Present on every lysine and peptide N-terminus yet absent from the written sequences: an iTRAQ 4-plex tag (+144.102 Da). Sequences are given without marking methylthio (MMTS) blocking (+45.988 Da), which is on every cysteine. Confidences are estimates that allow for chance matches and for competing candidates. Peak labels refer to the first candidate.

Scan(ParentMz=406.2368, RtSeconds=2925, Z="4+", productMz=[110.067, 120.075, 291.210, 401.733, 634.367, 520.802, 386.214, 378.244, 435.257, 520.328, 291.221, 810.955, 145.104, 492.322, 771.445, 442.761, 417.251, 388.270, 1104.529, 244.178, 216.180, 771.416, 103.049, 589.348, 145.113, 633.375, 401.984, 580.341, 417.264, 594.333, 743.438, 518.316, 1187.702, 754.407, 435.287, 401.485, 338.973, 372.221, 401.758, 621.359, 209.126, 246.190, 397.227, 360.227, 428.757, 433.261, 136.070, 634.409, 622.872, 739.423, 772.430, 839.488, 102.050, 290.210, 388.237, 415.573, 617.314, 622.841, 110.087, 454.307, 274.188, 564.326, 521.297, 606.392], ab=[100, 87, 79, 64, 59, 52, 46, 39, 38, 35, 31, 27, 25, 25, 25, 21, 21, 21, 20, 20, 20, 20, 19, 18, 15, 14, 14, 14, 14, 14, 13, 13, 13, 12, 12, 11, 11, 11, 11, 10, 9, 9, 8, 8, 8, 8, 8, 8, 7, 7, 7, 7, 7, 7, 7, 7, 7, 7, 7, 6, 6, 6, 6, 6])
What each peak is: y1 +K (291.210), y2 +S (378.244), y3 +G (435.257), b1 +V (244.178), b3 +YL (520.328), b4 +N (634.367), b5 +H (771.416), b5^2+ (386.214), b6^2+ +I (442.761), b8^2+ +VG (520.802), b9^2+ +F (594.333), b10^2+ +G (622.841), y1-NH3 (274.188), y2-H2O (360.227), y3-H2O (417.264), y4-H2O (564.326), y5-H2O (621.359), y7-H2O^2+ (417.251), b5-NH3 (754.407), a1 (216.180), a3 (492.322), p-H2O^4+ (401.733), p-NH3^4+ (401.984)
Hits:
#1 VYLNHIVGFGSK	0.99
Mods: only the fixed ones; Formula: C71[13C]6H120N18[15N]2O18; Monoisotopic mass: 1620.9231 Da; Precursor neutral mass: 1620.918 Da; Residues whose order the peaks leave open: Y2-L3, V7-G8

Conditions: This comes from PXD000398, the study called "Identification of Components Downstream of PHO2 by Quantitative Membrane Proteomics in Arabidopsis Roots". Material from Arabidopsis thaliana was analysed. The study searched for proteins downstream of the ubiquitin-conjugating enzyme PHO2 in Arabidopsis roots. It used iTRAQ-labelled quantitative membrane proteomics, comparing wild type and the pho2 mutant under two phosphate growth conditions, with SCX-fractionated replicate sets. Conditions of this sample: material: root; fraction: SCX fraction 48. Proteolysis was carried out with trypsin. Note that the instrument was TripleTOF 5600.